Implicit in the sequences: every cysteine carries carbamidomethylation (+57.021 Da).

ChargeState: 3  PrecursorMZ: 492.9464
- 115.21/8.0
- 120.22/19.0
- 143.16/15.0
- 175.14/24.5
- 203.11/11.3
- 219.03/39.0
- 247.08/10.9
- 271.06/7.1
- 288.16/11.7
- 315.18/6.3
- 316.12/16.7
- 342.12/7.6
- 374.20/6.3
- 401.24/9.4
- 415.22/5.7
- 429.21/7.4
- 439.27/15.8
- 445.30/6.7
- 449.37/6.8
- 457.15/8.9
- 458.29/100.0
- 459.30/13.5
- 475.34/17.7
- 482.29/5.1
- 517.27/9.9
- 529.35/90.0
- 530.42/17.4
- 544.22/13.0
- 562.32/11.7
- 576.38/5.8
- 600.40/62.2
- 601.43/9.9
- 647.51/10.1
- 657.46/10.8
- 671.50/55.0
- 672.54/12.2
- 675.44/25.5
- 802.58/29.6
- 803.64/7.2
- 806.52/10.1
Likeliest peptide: FVSDLLMAAAGLLR
P(correct): 0.99
Elemental formula: C67H113N17O18S; Monoisotopic mass: 1475.8170 Da; Precursor mass error: +0.2 ppm; Share of listed intensity explained: 82%; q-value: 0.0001; Precursor neutral mass: 1475.817 Da
Fragment assignments: 175.14 y1 +R, 288.16 y2 +L, 401.24 y3 +L, 458.29 y4 +G, 529.35 y5 +A, 600.40 y6 +A, 671.50 y7 +A, 802.58 y8 +M, 247.08 b2 +FV, 562.32 b5 +SDL, 675.44 b6 +L, 806.52 b7 +M, 439.27 b8++ +A, 271.06 y2-NH3, 316.12 b3-H2O, 544.22 b5-H2O, 657.46 b6-H2O, 219.03 a2, 120.22 Imm-F, 459.30 y4 M+1, 530.42 y5 M+1, 601.43 y6 M+1, 672.54 y7 M+1, 803.64 y8 M+1

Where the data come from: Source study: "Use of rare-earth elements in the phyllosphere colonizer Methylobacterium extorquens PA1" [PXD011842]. Sample origin: Methylorubrum extorquens PA1. Conditions of this sample: strain: PA1; material: bacterial cells. The enzyme used for digestion was trypsin. Setup: Orbitrap Fusion, HCD. Expect fragment mass errors of up to 0.5 m/z.